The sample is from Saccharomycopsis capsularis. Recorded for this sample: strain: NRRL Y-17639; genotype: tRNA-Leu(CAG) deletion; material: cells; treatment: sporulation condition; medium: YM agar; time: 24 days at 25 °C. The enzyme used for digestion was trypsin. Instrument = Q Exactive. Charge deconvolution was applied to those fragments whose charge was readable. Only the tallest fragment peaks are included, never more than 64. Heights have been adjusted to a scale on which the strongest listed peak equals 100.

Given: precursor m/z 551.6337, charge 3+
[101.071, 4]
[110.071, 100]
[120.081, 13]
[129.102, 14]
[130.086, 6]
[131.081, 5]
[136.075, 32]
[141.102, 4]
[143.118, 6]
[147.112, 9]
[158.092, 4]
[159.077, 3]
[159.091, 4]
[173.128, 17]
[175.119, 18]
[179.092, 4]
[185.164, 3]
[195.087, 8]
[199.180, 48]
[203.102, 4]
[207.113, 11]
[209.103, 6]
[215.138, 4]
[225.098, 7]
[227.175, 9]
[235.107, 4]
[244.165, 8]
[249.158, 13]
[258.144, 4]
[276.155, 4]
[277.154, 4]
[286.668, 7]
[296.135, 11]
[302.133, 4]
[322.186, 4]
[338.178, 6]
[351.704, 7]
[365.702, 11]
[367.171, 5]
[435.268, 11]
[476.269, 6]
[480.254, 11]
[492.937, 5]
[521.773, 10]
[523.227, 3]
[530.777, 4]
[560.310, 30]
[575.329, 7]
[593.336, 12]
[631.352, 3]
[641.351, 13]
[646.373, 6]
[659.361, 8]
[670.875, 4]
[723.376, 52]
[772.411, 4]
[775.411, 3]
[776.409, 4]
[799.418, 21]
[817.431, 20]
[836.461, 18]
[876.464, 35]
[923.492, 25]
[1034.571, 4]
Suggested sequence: TGHALLHSLYGQSLR (secure)
PTMs: none
Monoisotopic mass: 1651.8794 Da
Precursor mass error: -0.1 ppm
Intensity explained: 69%
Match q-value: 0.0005
Protein match: Succinate dehydrogenase [ubiquinone] flavoprotein subunit, mitochondrial (DASC09_063460, A0AAV5QX09)
Precursor neutral mass: 1651.879 Da
Stretches of unproven order: G11-L14
Marked peaks:
m/z 101.071: imm(Q)
m/z 110.071: imm(H)
m/z 131.081: a2
m/z 136.075: imm(Y)
m/z 158.092: y1-NH3
m/z 159.077: b2
m/z 175.119: y1
m/z 195.087: GH internal
m/z 199.180: LL-CO internal
m/z 209.103: HA internal
m/z 225.098: HS internal
m/z 227.175: LL internal
m/z 249.158: LY-CO internal
m/z 277.154: LY internal
m/z 296.135: b3
m/z 322.186: HAL internal
m/z 365.702: b7++
m/z 367.171: b4
m/z 435.268: HALL internal
m/z 480.254: b5
m/z 521.773: y9-H2O++
m/z 530.777: y9++
m/z 560.310: y5
m/z 575.329: b6-H2O
m/z 593.336: b6
m/z 670.875: y12-NH3++
m/z 723.376: y6
m/z 776.409: y14++
m/z 799.418: b8-H2O
m/z 817.431: b8
m/z 836.461: y7
m/z 923.492: y8